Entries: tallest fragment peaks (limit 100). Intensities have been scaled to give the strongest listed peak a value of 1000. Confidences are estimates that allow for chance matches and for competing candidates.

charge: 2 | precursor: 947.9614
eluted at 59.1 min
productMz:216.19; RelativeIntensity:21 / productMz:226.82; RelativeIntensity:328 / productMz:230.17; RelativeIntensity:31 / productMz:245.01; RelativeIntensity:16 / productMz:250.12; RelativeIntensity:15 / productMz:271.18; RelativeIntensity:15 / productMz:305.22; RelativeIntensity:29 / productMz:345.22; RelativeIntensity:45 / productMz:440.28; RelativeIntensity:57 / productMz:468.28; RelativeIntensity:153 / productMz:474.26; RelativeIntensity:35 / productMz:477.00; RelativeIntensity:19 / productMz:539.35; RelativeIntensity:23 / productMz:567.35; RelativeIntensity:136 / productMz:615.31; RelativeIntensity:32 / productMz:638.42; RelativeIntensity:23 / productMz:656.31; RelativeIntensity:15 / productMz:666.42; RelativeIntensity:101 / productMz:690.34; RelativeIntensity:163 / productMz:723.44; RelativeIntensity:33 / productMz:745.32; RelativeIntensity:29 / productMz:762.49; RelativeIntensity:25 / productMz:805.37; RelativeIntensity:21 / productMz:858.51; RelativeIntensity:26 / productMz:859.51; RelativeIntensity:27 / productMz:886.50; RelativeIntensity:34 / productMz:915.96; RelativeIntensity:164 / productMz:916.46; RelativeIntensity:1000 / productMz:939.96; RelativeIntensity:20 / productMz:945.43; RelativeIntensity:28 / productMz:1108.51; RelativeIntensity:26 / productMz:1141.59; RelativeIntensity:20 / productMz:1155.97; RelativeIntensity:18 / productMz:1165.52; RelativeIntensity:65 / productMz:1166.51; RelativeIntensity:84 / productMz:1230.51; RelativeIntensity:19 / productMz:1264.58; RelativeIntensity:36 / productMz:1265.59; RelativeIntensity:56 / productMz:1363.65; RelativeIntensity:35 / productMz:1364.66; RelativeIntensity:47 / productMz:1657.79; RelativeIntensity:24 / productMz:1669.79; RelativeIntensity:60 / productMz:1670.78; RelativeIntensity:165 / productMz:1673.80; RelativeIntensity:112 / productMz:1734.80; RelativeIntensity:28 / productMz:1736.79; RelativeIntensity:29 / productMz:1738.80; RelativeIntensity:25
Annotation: 345.22 y3; 474.26 y4; 690.34 y6; 805.37 y7; 468.28 b1; 567.35 b2; 666.42 b3; 723.44 b4; 886.50 b5; 945.43 y9-CH4SO; 1165.52 y11-CH4SO; 1264.58 y12-CH4SO; 1363.65 y13-CH4SO; 1141.59 b8-CH4SO; 440.28 a1; 539.35 a2; 638.42 a3; 858.51 a5; 915.96 prec-CH4SO^2; 305.22 intact tag; 859.51 a5 iso1; 1166.51 y11-CH4SO iso1; 1265.59 y12-CH4SO iso1; 1364.66 y13-CH4SO iso1
Top hit: [TMTpro]-YVVGYGM[Oxidation]DSEELGR
Probability: 70%
Not ruled out: [TMTpro]-YVVGYGM[Oxidation]DSEEIGR (confidence 30%)

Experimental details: Biological source: Bdellovibrio bacteriovorus HD100. The study measures the proteome of the predatory bacterium Bdellovibrio bacteriovorus HD100 across its whole predatory life cycle on Escherichia coli K-12 MG1655 prey, sampling from 15 min to 7 h after mixing, plus attack-phase predator and prey-only controls. Each biological replicate (five in total) was TMTpro 18-plex labelled with a pooled reference, then fractionated at high pH before LC-MS/MS. The protein sample was treated with trypsin for digestion. Instrument used: Orbitrap Fusion Lumos.